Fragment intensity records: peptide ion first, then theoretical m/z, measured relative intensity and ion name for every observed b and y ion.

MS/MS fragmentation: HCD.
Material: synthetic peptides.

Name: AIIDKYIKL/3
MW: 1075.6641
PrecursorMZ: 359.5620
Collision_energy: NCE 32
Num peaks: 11
132.10 37 y1
185.13 22 b2
260.20 100 y2
332.72 9 y5++
373.28 28 y3
390.24 18 y6++
446.78 12 y7++
536.34 27 y4
664.44 26 y5
779.47 59 y6
892.55 6 y7

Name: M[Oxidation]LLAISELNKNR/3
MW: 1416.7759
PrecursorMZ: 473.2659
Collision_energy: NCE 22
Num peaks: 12
261.13 17 b2
322.70 3 y5++
374.21 12 b3
430.73 17 y7++
445.25 3 b4
487.27 18 y8++
522.79 62 y9++
531.30 4 y4
579.34 100 y10++
635.88 17 y11++
644.38 1 y5
860.46 4 y7

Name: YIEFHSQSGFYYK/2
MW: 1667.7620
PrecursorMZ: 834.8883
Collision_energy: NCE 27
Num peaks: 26
147.11 26 y1
277.15 44 b2
310.18 40 y2
406.20 42 b3
473.24 20 y3
553.27 9 b4
558.76 43 y9++
620.31 5 y4
632.29 36 y10++
677.33 8 y5
690.32 23 b5
696.81 74 y11++
753.36 30 y12++
764.36 17 y6
777.36 11 b6
892.42 20 y7
905.42 8 b7
979.45 100 y8
992.45 8 b8
1049.47 9 b9
1116.51 67 y9
1196.54 39 b10
1263.58 44 y10
1359.60 31 b11
1392.62 41 y11
1522.66 16 b12